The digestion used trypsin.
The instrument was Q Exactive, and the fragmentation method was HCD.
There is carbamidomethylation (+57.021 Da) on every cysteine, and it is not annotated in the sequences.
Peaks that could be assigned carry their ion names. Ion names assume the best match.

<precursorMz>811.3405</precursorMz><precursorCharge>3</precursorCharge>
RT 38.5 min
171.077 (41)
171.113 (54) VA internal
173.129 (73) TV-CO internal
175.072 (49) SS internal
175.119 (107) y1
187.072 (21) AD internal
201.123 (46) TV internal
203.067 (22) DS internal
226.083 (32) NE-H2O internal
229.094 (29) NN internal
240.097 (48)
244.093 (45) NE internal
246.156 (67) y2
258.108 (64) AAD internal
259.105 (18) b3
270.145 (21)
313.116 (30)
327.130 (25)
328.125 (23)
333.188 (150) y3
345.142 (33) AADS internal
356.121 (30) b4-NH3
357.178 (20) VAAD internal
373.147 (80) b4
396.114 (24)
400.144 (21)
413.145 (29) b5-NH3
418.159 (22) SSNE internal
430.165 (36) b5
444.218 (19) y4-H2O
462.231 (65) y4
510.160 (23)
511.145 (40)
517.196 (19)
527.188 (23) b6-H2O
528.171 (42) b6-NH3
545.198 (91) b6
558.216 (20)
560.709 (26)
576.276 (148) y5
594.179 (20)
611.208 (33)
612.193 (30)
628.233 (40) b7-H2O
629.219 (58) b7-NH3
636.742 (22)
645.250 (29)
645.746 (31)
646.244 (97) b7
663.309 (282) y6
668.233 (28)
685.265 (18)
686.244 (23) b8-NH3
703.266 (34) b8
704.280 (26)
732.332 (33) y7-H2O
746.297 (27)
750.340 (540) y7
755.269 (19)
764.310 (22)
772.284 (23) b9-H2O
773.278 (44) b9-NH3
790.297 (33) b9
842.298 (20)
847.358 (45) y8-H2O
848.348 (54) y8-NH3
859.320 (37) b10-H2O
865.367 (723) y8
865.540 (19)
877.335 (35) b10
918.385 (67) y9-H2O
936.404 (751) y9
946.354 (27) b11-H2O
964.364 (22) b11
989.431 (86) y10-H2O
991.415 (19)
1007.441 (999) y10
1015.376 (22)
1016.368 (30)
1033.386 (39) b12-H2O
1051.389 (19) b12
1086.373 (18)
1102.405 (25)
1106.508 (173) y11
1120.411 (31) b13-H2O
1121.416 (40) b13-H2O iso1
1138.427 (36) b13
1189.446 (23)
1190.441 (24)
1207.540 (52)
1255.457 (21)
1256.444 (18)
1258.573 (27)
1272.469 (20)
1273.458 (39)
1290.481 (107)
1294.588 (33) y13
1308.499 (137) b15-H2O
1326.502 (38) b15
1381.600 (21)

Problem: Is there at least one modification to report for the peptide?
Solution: No, none to report.

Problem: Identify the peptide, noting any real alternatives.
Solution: GSNNGDTGSSSSSSTVAADSSNESAR
ID confidence: 99%

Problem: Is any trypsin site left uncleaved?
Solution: Missed sites: 0.

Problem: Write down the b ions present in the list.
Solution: b3, b4, b5, b6, b7, b8, b9, b10, b11, b12, b13 and b15.

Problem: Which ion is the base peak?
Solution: What appears at m/z 1007.441 is y10, namely the last 10 residues (AADSSNESAR), charge 1+.

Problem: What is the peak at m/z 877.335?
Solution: What appears at m/z 877.335 is b10, namely the first 10 residues (GSNNGDTGSS), charge 1+.